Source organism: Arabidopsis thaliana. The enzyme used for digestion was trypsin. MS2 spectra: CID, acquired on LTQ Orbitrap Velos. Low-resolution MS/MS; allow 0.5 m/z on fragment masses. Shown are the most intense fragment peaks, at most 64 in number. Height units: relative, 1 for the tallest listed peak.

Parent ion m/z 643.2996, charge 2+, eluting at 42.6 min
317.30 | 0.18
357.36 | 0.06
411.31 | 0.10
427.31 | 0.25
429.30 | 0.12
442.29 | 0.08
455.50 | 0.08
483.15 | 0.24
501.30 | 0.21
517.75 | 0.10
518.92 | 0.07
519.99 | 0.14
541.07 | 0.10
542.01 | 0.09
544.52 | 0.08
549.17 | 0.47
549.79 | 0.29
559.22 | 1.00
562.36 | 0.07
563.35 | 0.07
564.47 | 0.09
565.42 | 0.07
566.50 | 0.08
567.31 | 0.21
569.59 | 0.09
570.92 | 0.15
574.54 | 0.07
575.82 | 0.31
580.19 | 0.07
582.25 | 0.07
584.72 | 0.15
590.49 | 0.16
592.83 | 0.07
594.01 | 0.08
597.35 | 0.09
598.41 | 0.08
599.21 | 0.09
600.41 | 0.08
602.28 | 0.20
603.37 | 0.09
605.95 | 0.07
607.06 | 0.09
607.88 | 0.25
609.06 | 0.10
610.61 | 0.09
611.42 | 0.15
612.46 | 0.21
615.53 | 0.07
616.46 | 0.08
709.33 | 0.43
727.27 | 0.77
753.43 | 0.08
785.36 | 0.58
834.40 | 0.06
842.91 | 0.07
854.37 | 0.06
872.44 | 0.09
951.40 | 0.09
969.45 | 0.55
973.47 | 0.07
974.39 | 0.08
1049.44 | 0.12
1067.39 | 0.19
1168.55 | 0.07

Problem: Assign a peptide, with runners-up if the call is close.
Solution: SQTPSPEPNETV
P(correct): 99%

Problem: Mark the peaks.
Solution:
483.15 b5-H2O
501.30 b5
559.22 y5
580.19 b6-H2O
709.33 b7-H2O
727.27 b7
785.36 y7
854.37 y8-H2O
872.44 y8
951.40 y9-H2O
969.45 y9
1049.44 b10-H2O
1067.39 b10
1168.55 b11

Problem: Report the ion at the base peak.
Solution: Identity of m/z 559.22: y5 - the last 5 residues (PNETV), charge 1+.

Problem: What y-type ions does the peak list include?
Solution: y5, y7, y8 and y9.